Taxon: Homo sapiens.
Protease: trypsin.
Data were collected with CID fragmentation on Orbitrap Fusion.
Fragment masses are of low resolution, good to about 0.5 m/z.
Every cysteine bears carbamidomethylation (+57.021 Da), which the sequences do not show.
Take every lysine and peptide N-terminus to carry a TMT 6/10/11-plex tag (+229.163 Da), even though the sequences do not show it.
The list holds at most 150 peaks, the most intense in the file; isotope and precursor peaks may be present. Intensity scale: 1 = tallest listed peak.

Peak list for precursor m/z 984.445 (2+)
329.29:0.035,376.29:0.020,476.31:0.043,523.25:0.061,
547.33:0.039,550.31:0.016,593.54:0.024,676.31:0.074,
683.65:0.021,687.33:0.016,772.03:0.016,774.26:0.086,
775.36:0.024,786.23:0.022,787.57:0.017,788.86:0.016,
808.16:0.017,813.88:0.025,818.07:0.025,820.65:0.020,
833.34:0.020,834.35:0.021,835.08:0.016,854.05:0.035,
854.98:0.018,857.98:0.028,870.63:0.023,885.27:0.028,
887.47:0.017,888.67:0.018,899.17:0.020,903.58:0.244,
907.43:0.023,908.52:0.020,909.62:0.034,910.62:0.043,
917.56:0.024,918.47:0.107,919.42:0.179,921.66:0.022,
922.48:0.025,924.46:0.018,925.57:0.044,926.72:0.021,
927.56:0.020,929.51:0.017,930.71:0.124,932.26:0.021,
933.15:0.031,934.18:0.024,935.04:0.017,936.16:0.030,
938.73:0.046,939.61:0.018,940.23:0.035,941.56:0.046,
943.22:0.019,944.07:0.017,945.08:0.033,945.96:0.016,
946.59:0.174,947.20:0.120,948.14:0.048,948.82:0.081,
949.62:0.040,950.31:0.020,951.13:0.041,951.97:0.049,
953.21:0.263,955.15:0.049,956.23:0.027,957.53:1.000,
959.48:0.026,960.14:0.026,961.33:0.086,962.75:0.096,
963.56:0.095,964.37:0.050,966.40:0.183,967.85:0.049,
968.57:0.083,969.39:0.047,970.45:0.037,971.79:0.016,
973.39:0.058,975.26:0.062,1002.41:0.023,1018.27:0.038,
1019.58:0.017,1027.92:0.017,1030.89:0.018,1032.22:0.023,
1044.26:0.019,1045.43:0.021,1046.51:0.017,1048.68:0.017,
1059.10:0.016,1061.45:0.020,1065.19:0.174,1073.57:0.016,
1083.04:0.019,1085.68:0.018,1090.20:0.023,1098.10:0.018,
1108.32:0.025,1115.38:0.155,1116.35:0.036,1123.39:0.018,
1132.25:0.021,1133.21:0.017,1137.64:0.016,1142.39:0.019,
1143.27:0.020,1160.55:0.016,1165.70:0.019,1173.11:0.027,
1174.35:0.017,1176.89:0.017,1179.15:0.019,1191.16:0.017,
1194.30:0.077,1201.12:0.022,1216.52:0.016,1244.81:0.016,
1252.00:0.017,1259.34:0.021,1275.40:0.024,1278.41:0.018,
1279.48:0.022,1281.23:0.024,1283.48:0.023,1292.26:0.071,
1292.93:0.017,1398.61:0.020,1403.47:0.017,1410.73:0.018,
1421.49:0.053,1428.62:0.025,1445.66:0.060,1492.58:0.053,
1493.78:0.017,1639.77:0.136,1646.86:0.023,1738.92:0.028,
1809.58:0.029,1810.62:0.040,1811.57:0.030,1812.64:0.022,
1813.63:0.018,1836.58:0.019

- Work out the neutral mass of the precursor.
  Taking the proton mass 1.00728 off the m/z and then multiplying by 2 gives 1966.875 Da.

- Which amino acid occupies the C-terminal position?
  It is arginine (R).

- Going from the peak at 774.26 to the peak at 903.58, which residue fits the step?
  The gap is 129.32, which matches glutamate (E), residue mass 129.04.

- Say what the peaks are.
  y6 903.58
b7 1065.19
y8-NH3 1115.38
y12 1639.77
y5 774.26
b8 1194.30
b4 676.31
y10 1421.49
y11 1492.58
b2 476.31
b3 547.33
y7 1018.27
y8-NH3+i 1116.35
b1 329.29
y6-H2O 885.27
b10 1428.62
y9-NH3 1275.40
y5+i 775.36
b6-H2O 932.26
y8 1132.25
b6 950.31
y11+i 1493.78
y8+i 1133.21

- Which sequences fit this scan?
  VFAECNDESFW(+31.99)FR - strong, 90%

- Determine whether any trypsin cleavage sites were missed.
  Count: 0.